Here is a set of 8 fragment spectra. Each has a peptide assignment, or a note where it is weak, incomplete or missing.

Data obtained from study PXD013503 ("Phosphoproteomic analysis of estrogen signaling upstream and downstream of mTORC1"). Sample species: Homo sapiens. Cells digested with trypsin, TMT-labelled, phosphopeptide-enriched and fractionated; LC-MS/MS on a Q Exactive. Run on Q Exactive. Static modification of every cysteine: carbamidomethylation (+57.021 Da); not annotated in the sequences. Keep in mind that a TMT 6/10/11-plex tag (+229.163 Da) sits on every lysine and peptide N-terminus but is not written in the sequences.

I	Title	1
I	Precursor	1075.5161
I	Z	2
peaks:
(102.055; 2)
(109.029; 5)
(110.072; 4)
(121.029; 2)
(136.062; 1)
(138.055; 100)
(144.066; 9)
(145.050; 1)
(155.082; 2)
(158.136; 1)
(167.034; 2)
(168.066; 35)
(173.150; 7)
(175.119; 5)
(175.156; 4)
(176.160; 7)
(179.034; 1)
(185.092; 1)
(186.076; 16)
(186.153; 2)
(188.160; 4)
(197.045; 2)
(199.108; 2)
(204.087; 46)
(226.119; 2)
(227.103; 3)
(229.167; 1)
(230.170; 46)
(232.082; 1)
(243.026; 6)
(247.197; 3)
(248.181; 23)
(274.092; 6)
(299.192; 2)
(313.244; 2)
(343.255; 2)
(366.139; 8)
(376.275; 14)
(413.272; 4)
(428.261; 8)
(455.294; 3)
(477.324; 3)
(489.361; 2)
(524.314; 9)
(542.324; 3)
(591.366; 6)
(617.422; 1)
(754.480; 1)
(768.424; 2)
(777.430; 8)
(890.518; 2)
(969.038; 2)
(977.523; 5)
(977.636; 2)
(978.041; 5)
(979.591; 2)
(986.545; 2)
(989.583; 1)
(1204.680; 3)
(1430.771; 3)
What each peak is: no assignments
Best hit: no confident match

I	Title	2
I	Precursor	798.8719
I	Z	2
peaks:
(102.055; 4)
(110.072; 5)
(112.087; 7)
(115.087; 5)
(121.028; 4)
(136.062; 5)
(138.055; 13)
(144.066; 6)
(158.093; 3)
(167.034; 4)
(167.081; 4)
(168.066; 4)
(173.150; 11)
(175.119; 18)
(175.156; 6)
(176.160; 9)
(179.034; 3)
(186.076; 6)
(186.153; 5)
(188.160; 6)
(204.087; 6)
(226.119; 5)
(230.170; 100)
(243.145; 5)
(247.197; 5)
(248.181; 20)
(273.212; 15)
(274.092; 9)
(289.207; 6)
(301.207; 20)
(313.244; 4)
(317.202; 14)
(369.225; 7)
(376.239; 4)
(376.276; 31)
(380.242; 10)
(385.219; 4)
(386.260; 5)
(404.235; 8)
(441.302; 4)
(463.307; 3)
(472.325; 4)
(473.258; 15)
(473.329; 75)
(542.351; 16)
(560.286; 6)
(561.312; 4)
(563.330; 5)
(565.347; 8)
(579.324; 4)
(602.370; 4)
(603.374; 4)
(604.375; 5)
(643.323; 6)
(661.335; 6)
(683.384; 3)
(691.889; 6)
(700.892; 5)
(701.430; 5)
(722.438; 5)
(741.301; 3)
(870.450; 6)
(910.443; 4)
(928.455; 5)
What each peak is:
* 376.276 = y1 +K
* 473.329 = y2 +P
* 317.202 = b1 +S
* 404.235 = b2 +S
* 542.351 = y3-H3PO4
* 473.258 = b3-H3PO4
* 560.286 = b4-H3PO4
* 661.335 = b5-H3PO4
* 741.301 = b5-H2O
* 289.207 = a1
* 376.239 = a2
* 230.170 = tag ion
Best hit: SSS[Phospho]STPTS[Phospho]PK - 50%; else SSSST[Phospho]PTS[Phospho]PK - 25%; else SSSS[Phospho]TPTS[Phospho]PK - 20%
Same sequence; the site is what is uncertain.
From protein: F-actin-uncapping protein LRRC16A (CARMIL1, Q5VZK9); Organism: Homo sapiens

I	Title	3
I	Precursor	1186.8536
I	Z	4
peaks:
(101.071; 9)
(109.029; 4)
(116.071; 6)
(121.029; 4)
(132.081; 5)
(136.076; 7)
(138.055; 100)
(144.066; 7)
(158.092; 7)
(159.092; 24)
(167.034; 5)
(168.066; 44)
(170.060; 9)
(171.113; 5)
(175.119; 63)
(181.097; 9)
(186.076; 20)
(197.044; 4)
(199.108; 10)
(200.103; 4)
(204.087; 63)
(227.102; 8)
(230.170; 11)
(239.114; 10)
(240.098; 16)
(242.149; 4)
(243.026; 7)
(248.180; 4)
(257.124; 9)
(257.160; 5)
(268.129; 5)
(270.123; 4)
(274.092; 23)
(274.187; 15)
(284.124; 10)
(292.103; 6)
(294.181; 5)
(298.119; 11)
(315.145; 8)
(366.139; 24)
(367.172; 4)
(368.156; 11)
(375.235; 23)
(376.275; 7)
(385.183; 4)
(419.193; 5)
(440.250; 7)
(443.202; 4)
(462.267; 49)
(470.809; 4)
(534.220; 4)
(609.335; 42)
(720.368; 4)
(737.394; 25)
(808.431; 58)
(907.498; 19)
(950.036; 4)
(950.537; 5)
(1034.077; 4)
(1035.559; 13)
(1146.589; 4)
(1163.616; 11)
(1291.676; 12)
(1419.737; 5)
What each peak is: no assignments
Best hit: no peptide assigned

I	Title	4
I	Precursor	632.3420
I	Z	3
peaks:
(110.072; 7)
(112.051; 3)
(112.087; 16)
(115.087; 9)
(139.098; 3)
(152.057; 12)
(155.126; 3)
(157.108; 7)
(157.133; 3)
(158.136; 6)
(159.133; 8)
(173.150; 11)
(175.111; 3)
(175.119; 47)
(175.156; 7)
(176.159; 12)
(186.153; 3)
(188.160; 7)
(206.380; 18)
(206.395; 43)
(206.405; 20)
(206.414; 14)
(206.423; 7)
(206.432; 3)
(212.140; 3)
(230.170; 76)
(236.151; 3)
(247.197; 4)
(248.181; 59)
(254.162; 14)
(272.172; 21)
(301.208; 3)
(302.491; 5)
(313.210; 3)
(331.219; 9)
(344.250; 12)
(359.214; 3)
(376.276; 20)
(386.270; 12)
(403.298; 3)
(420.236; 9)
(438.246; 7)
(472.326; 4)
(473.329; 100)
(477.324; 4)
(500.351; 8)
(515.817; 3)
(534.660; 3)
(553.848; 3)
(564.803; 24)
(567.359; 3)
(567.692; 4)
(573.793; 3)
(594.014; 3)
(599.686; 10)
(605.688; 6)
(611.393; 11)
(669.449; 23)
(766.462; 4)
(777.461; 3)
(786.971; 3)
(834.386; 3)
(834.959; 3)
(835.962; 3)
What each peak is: no assignments
Best hit: not identified

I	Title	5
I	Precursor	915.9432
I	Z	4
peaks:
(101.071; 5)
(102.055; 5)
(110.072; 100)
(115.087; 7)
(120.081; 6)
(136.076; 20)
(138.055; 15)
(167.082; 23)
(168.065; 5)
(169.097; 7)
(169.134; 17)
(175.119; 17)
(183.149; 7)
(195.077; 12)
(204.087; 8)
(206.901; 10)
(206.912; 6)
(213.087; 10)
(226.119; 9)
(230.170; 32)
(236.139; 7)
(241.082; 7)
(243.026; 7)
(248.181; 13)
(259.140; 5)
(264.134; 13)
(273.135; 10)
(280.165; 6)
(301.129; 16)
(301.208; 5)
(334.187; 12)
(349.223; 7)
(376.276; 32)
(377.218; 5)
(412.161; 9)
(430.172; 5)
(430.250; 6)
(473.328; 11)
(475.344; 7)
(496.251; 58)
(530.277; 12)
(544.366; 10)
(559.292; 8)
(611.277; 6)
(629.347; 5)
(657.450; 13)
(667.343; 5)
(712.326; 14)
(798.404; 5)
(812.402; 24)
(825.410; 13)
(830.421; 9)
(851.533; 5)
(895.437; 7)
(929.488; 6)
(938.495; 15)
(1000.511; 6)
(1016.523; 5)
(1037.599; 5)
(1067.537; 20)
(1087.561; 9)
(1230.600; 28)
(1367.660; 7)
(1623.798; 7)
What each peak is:
* 175.119 = y1 +R
* 496.251 = y4 +GYT
* 611.277 = y5 +D
* 712.326 = y6 +T
* 825.410 = y7 +L
* 938.495 = y8 +L
* 1067.537 = y9 +E
* 1230.600 = y10 +Y
* 1367.660 = y11 +H
* 301.208 = b1 +A
* 430.250 = b2 +E
* 559.292 = b3 +E
* 1623.798 = b11
* 812.402 = b11++
* 259.140 = y2-NH3
* 830.421 = y14-NH3++
* 895.437 = b13-H3PO4++
* 1000.511 = b15-H3PO4++
* 226.119 = internal PQ
* 273.135 = internal HY-CO
* 301.129 = internal HY
* 334.187 = internal PVH
* 412.161 = internal HYE-H2O
* 430.172 = internal HYE
* 101.071 = Q immonium
* 102.055 = E immonium
* 110.072 = H immonium
* 136.076 = Y immonium
* 230.170 = tag ion
Best hit: AEETRYPQQYQPS[Phospho]PLPVHYELLTDGYTR - 98%
PTMs: phosphorylation on S13; Molecular formula: C159[13C]4H244N40[15N]O53P; Explained intensity: 59%; From protein: Putative RNA-binding protein 15B (RBM15B, Q8NDT2); Organism: Homo sapiens

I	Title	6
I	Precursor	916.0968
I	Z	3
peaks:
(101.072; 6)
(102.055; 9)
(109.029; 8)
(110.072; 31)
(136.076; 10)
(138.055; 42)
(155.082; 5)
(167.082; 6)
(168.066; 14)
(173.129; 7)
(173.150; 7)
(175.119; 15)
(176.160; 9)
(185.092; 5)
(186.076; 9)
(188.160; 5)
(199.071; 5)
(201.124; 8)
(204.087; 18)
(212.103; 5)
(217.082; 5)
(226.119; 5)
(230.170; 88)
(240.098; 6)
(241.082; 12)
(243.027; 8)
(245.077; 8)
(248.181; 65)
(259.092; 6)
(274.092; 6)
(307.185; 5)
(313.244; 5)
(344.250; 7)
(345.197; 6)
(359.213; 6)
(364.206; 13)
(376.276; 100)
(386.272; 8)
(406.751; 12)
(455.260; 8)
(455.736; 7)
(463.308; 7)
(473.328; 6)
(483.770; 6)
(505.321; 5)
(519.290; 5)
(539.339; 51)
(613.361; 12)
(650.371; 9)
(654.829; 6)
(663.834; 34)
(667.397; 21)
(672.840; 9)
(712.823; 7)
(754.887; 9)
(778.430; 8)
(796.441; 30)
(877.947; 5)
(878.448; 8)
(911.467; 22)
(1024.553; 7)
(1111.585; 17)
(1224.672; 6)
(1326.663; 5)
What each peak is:
* 376.276 = y1 +K
* 539.339 = y2 +Y
* 667.397 = y3 +Q
* 796.441 = y4 +E
* 911.467 = y5 +D
* 1024.553 = y6 +L
* 1111.585 = y7 +S
* 1224.672 = y8 +I
* 386.272 = b1 +R
* 650.371 = y3-NH3
* 778.430 = y4-H2O
* 613.361 = b4-H3PO4
* 307.185 = b4-H3PO4++
* 364.206 = b5-H3PO4++
* 712.823 = b12-H3PO4++
* 101.072 = Q immonium
* 102.055 = E immonium
* 136.076 = Y immonium
* 230.170 = tag ion
Best hit: RTGS[Phospho]NIS[Phospho]GASSDISLDEQYK - 35%; else RTGS[Phospho]NISGAS[Phospho]SDISLDEQYK - 20%; else RTGS[Phospho]NISGASS[Phospho]DISLDEQYK - 20%; else RT[Phospho]GSNIS[Phospho]GASSDISLDEQYK - 10%
Same sequence; the site is what is uncertain.
From protein: Oxysterol-binding protein 1 (OSBP, P22059); Organism: Homo sapiens

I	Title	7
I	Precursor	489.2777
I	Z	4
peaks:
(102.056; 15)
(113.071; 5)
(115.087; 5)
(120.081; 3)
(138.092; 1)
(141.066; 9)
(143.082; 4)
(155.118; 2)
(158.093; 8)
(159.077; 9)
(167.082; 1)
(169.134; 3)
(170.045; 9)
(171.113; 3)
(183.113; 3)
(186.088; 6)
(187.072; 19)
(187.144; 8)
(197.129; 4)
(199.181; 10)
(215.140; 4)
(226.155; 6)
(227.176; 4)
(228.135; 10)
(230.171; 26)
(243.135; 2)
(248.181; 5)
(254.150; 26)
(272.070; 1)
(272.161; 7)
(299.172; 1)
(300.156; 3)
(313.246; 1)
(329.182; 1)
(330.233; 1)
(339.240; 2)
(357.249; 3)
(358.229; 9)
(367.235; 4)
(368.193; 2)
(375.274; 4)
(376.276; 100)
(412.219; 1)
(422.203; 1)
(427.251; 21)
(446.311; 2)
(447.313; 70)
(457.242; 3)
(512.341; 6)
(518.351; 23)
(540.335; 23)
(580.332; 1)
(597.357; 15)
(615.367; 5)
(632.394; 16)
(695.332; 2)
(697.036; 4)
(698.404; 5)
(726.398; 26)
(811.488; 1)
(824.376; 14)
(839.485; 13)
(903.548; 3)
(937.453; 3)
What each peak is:
* 376.276 = y1 +K
* 447.313 = y2 +A
* 518.351 = y3 +A
* 632.394 = y4 +N
* 903.548 = y7 +GTL
* 358.229 = b1 +Q
* 695.332 = b4 +S[Phospho]LG
* 824.376 = b5 +E
* 937.453 = b6 +L
* 615.367 = y4-NH3
* 427.251 = b2-H3PO4
* 540.335 = b3-H3PO4
* 597.357 = b4-H3PO4
* 726.398 = b5-H3PO4
* 839.485 = b6-H3PO4
* 330.233 = a1
* 115.087 = internal AA-CO
* 141.066 = internal GT-H2O
* 143.082 = internal AA
* 158.093 = internal NA-CO
* 159.077 = internal GT
* 171.113 = internal LG
* 186.088 = internal NA
* 187.072 = internal GE
* 187.144 = internal TL-CO
* 197.129 = internal TL-H2O
* 199.181 = internal LI-CO
* 215.140 = internal TL
* 227.176 = internal LI
* 228.135 = internal LN
* 243.135 = internal EL
* 254.150 = internal IGT-H2O
* 272.161 = internal IGT
* 299.172 = internal LNA
* 300.156 = internal LGE
* 329.182 = internal TLN
* 102.056 = E immonium
* 230.171 = tag ion
Best hit: QS[Phospho]LGELIGTLNAAK via the M+1 peak - 99%
PTMs: phosphorylation on S2; Molecular formula: C77[13C]8H148N19[15N]2O28P; Explained intensity: 87%; From protein: Triosephosphate isomerase (TPI1, P60174); Organism: Homo sapiens

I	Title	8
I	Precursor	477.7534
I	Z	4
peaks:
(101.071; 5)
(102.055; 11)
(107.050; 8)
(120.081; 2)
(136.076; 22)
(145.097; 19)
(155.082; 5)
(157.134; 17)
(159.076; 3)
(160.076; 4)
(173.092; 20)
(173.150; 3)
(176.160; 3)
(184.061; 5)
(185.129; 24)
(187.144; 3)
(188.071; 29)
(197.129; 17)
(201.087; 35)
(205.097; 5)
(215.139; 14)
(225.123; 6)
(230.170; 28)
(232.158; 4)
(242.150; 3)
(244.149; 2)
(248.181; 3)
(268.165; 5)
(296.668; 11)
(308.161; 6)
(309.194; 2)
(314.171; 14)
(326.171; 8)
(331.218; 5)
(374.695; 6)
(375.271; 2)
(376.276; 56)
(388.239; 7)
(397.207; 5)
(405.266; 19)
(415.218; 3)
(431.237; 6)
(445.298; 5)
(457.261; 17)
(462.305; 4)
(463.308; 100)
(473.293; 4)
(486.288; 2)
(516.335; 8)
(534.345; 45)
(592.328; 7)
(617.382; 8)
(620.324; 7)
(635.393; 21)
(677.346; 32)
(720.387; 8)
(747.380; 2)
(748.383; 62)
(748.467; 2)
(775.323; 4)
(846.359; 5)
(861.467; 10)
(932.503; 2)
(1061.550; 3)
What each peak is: no assignments
Best hit: not identified